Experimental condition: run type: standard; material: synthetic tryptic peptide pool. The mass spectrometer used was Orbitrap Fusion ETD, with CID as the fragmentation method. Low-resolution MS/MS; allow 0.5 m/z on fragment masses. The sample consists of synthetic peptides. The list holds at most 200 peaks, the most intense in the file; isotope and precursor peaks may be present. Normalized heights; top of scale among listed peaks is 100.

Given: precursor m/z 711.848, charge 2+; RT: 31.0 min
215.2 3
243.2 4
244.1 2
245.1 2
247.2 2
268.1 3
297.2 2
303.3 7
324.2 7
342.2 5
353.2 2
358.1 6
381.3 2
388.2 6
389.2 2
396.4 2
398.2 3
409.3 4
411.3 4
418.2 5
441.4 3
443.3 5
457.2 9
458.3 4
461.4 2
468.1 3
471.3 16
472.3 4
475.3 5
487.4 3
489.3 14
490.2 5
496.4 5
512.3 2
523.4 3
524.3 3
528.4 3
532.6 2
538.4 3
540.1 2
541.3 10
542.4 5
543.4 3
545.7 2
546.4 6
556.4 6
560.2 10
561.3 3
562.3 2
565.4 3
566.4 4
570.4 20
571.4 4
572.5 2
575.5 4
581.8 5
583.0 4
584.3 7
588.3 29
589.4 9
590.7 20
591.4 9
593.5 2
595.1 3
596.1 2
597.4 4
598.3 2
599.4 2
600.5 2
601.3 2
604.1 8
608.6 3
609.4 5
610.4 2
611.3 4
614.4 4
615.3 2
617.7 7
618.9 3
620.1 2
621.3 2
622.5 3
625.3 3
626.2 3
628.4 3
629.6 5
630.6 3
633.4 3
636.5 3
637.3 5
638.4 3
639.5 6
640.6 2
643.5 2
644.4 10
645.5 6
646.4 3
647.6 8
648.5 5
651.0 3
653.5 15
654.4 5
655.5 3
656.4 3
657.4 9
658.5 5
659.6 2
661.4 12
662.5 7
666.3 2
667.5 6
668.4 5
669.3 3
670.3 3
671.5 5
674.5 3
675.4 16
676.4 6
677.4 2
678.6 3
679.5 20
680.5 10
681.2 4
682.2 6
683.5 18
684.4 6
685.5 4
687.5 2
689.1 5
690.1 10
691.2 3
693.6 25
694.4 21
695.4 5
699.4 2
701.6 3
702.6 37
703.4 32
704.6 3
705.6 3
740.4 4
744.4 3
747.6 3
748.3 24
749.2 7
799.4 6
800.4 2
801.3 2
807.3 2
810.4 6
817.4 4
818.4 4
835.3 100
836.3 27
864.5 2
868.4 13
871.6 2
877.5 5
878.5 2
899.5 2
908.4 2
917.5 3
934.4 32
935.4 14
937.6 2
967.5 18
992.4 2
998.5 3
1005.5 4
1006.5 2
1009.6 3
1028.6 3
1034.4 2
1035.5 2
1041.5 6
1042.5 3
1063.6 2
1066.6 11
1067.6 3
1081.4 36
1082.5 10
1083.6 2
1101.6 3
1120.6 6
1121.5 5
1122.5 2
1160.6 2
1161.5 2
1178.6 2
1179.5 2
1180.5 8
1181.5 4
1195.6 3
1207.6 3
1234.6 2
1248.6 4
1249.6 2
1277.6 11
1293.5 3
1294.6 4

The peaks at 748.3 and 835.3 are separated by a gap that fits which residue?
Observed difference: 87.0. Matching residue: serine (S). Residue mass: 87.0.

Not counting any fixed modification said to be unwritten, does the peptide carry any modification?
None to report.

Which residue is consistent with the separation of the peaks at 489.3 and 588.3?
The difference is 99.0, which corresponds to valine (V), residue mass 99.1.

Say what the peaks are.
418.2 → y3+
661.4 → y5+
748.3 → y6+
835.3 → y7+
934.4 → y8+
1081.4 → y9+
541.3 → y9++
1180.5 → y10+
590.7 → y10++
342.2 → b3+
489.3 → b4+
588.3 → b5+
675.4 → b6+
877.5 → b8+
1005.5 → b9+
1120.6 → b10+
1248.6 → b11+
324.2 → b3-H2O+
471.3 → b4-H2O+
570.4 → b5-H2O+
657.4 → b6-H2O+
702.6 → p-H2O++
472.3 → b4-H2O+ 13C
490.2 → b4+ 13C
571.4 → b5-H2O+ 13C
589.4 → b5+ 13C
658.5 → b6-H2O+ 13C
676.4 → b6+ 13C
749.2 → y6+ 13C
836.3 → y7+ 13C
878.5 → b8+ 13C
935.4 → y8+ 13C
1006.5 → b9+ 13C
1082.5 → y9+ 13C
1181.5 → y10+ 13C
1249.6 → b11+ 13C

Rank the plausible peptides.
1. EIVFVSSDQDQR: firm, 99%

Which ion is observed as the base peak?
m/z: 835.3 | Ion: y7+ | Description: the last 7 residues (SSDQDQR), charge 1+

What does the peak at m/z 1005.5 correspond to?
m/z 1005.5 = b9+; the first 9 residues (EIVFVSSDQ), charge 1+.

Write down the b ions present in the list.
b3, b4, b5, b6, b8, b9, b10 and b11.